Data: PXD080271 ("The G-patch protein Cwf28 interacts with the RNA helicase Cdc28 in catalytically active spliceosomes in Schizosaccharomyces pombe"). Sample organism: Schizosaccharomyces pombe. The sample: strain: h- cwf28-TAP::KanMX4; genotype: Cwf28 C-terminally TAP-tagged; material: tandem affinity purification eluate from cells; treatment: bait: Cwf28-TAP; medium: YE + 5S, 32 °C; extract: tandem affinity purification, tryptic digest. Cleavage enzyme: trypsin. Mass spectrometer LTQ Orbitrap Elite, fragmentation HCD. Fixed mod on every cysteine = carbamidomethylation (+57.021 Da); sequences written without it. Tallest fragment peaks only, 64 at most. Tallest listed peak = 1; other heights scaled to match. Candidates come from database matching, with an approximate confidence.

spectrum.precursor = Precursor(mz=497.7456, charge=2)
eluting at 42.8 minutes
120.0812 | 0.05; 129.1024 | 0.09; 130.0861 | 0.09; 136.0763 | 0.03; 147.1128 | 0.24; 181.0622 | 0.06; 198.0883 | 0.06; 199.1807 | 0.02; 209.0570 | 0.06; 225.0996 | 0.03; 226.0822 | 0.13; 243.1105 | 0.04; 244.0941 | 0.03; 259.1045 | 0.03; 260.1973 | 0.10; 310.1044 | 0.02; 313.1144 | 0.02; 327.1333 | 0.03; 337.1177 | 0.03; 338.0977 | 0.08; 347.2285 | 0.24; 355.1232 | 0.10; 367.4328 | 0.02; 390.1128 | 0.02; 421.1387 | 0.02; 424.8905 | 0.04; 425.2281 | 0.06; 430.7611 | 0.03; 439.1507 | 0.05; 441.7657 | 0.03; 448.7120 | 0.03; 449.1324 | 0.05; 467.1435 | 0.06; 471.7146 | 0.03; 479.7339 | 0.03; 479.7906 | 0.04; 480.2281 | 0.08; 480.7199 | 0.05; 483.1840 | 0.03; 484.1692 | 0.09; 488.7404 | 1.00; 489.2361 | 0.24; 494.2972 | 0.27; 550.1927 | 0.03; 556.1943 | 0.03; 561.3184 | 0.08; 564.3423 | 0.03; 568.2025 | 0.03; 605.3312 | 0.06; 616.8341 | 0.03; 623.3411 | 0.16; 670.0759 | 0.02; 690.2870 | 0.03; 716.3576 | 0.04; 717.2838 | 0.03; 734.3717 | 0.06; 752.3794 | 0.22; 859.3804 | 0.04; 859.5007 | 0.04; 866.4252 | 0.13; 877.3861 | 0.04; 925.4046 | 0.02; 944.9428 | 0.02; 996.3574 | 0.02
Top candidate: QNEEFSLK [confident, 99%]
Precursor mass error: -0.1 ppm
Bond coverage: 7 of 7
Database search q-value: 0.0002
Order taken from the database: none
Labelled peaks:
precursor-H2O++ 488.74
y4 494.30
precursor-NH3++ 489.24
y1 147.11
y3 347.23
y6 752.38
y5 623.34
y7 866.43
b2-NH3 226.08
b3-NH3 355.12
y2 260.20
y1-H2O 129.10
y1-NH3 130.09
b4-NH3 484.17
y6-H2O 734.37
y5-H2O 605.33
imm F 120.08
b2 243.11
b4-H2O 483.18
b6-H2O 717.28
b2-H2O 225.10
int. NE 244.09